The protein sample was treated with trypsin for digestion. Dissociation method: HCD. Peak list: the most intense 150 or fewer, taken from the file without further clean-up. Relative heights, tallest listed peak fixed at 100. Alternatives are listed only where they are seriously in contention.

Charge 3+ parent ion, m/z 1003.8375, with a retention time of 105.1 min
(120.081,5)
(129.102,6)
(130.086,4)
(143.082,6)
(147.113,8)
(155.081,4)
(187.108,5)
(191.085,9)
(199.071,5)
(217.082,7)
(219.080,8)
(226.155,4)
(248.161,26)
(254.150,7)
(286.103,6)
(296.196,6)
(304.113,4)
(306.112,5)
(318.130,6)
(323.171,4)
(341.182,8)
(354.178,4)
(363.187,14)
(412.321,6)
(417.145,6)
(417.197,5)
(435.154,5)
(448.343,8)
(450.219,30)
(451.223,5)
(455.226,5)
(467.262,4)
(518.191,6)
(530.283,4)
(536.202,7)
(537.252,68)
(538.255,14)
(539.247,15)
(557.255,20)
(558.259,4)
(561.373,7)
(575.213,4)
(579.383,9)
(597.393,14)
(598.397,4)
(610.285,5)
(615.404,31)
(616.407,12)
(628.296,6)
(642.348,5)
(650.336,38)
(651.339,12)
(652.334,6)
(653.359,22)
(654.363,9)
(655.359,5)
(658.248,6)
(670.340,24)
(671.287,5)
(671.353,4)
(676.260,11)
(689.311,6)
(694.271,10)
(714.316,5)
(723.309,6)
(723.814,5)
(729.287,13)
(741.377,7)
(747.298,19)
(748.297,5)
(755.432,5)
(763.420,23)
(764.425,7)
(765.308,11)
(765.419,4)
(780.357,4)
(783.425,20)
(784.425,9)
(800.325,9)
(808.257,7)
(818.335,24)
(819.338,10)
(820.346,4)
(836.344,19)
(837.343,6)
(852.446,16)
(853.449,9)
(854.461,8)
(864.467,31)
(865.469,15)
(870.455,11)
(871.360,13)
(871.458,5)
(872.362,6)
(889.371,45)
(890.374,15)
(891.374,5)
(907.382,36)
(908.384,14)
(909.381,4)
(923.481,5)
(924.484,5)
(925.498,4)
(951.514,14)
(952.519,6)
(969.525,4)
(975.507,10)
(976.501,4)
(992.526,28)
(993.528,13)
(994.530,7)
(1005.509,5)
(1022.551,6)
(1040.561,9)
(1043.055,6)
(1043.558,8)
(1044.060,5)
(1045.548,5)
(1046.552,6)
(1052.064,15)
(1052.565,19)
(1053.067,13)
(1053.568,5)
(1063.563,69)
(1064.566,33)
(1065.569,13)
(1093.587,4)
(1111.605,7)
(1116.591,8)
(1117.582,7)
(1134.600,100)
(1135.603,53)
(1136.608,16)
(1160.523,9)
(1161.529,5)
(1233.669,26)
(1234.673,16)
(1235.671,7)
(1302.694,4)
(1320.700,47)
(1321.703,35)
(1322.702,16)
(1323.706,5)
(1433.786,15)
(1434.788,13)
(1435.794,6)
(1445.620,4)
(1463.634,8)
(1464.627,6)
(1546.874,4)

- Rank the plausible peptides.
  {"SMSETGTAAAPGVSSELLSVAAQTLLSSDTK": 0.99}

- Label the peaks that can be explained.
  1134.600 (y11+) | 1063.563 (y10+) | 537.252 (y5+) | 1135.603 (y11+ M+1) | 1320.700 (y13+) | 889.371 (b10-H2O+) | 650.336 (y6+) | 907.382 (b10+) | 1321.703 (y13+ M+1) | 1064.566 (y10+ M+1) | 864.467 (y8+) | 450.219 (y4+) | 992.526 (y9+) | 248.161 (y2+) | 1233.669 (y12+) | 818.335 (b9-H2O+) | 763.420 (y7+) | 557.255 (int. PGVSSE) | 1052.565 (y21++ M+1) | 836.344 (b9+) | 747.298 (b8-H2O+) | 1136.608 (y11+ M+2) | 1322.702 (y13+ M+2) | 1234.673 (y12+ M+1) | 890.374 (b10-H2O+ M+1) | 1052.064 (y21++) | 865.469 (y8+ M+1) | 1433.786 (y14+) | 908.384 (b10+ M+1) | 363.187 (y3+) | 538.255 (y5+ M+1) | 1053.067 (y21++ M+2) | 1065.569 (y10+ M+2) | 993.528 (y9+ M+1) | 1434.788 (y14+ M+1) | 651.339 (y6+ M+1) | 765.308 (b8+) | 676.260 (b7-H2O+) | 819.338 (b9-H2O+ M+1) | 975.507 (y9-NH3+) | 694.271 (b7+) | 1160.523 (b13+) | 191.085 (a2+) | 1463.634 (b16+) | 147.113 (y1+) | 1043.558 (y21-H2O++ M+1) | 1116.591 (y11-H2O+) | 219.080 (b2+) | 341.182 (int. PGVS) | 254.150 (int. PGV) | 536.202 (b5+) | 764.425 (y7+ M+1) | 994.530 (y9+ M+2) | 1235.671 (y12+ M+2) | 217.082 (int. SE) | 129.102 (y1-H2O+) | 417.145 (b4-H2O+) | 1435.794 (y14+ M+2) | 286.103 (int. SSE-H2O) | 652.334 (y13-NH3++) | 1043.055 (y21-H2O++) | 837.343 (b9+ M+1) | 318.130 (int. SET) | 1464.627 (b16+ M+1) | 1046.552 (y10-H2O+ M+1) | 518.191 (b5-H2O+) | 143.082 (int. AA) | 199.071 (int. SE-H2O) | 1161.529 (b13+ M+1) | 891.374 (b10-H2O+ M+2) | 417.197 (int. SSEL) | 451.223 (y4+ M+1) | 748.297 (b8-H2O+ M+1) | 1323.706 (y13+ M+3) | 187.108 (int. VS) | 1045.548 (y10-H2O+) | 1044.060 (y21-H2O++ M+2) | 1053.568 (y21++ M+3) | 306.112 (b3+) | 435.154 (b4+) | 130.086 (y1-NH3+) | 909.381 (b10+ M+2) | 1546.874 (y15+) | 1445.620 (b16-H2O+) | 820.346 (b9-H2O+ M+2) | 1302.694 (y13-H2O+) | 575.213 (b6-H2O+) | 155.081 (int. PG) | 558.259 (int. PGVSSE M+1) | 304.113 (int. SSE) | 765.419 (y15-NH3++)

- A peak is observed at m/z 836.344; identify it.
  m/z 836.344 is identified as b9+, representing the first 9 residues (SMSETGTAA), charge 1+.

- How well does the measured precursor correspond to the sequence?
  Calculation gives m/z 1003.8359, hence an error of +1.6 ppm.

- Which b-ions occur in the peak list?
  b2, b3, b4, b5, b7, b8, b9, b10, b13 and b16.

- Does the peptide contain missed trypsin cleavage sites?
  No.